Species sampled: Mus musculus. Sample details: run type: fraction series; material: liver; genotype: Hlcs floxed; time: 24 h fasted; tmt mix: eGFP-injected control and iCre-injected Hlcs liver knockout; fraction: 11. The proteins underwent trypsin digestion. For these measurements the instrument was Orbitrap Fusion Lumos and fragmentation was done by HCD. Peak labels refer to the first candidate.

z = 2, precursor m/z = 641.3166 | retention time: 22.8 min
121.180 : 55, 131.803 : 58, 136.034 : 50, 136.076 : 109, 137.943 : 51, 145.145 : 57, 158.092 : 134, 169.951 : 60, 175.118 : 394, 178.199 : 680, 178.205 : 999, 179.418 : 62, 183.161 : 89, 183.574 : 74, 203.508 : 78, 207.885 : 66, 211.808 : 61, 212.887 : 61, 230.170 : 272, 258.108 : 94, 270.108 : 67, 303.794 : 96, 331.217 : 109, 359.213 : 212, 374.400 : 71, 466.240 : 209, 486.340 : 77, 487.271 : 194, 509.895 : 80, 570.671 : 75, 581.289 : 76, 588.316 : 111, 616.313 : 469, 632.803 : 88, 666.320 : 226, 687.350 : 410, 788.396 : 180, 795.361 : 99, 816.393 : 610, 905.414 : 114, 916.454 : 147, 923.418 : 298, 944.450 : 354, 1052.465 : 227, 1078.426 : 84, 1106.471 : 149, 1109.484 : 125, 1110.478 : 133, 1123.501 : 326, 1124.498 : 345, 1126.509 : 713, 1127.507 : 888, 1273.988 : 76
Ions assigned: 175.118 [y(1)]; 466.240 [y(3)]; 666.320 [y(5)]; 795.361 [y(6)]; 923.418 [y(7)]; 359.213 [b(1)]; 487.271 [b(2)]; 616.313 [b(3)]; 687.350 [b(4)]; 816.393 [b(5)]; 944.450 [b(6)]; 158.092 [y(1)-NH3]; 905.414 [y(7)-H2O]; 331.217 [a(1)]; 588.316 [a(3)]; 788.396 [a(5)]; 916.454 [a(6)]; 632.803 [precursor-NH3^2+]; 136.076 [imm Y]; 230.170 [tag ion]
Possible peptides:
1. [TMT6plex]-EQEAEQYR, 99%
Modifications: a TMT 6/10/11-plex tag on the N-terminus
Formula: C51[13C]4H85N14[15N]O20
Matched intensity: 43%
Backbone bonds with an ion: 7 of 7
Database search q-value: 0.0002
Protein: GA-binding protein subunit beta-2 (Gabpb2, P81069)
Location: 343-350
Protein's organism: Mus musculus
Residues whose order the peaks leave open: none